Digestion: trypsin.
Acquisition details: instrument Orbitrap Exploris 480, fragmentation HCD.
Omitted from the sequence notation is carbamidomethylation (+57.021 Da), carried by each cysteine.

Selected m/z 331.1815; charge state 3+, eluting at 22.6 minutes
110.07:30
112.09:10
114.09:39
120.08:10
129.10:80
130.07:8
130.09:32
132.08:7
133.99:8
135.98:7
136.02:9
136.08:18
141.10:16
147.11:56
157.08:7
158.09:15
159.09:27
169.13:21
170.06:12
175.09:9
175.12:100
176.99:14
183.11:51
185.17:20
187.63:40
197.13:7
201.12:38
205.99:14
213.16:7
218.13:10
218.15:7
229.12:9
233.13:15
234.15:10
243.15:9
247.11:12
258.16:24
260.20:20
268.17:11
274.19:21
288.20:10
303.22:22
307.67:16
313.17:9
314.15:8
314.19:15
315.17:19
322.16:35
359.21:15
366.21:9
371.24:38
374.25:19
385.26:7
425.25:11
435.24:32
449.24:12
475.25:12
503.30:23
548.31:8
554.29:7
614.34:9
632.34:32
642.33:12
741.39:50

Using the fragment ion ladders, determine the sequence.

For precursor m/z 331.1815 and charge 3+: neutral mass 990.523 Da.

The y ions, taken from the C-terminus, build up from water plus a proton (19.018):
y1 175.12: +156.10 = R
y2 303.22: +128.10 = K
y3 374.25: +71.03 = A
y4 503.30: +129.05 = E
y5 632.34: +129.04 = E
Between the last y ion and the whole peptide (MH+): 359.19 = a gap (residues unknown)

Sequence with mass gaps: (359.19 Da)EEAKR.

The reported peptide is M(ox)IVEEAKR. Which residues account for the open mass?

- M(ox)IV: calculated 359.188, observed 359.19
Peptide mass: 990.517 Da (calculated).

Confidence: 99%
Fragment ions: 112.09 -> R-NH3 immonium, 158.09 -> y(1)-NH3, 175.12 -> y(1), 187.63 -> y(3)++, 197.13 -> b(2)-CH4SO, 233.13 -> a(2), 243.15 -> y(4)-H2O++, 303.22 -> y(2), 307.67 -> y(5)-H2O++, 366.21 -> y(6)++, 374.25 -> y(3), 425.25 -> b(4)-CH4SO, 503.30 -> y(4), 632.34 -> y(5)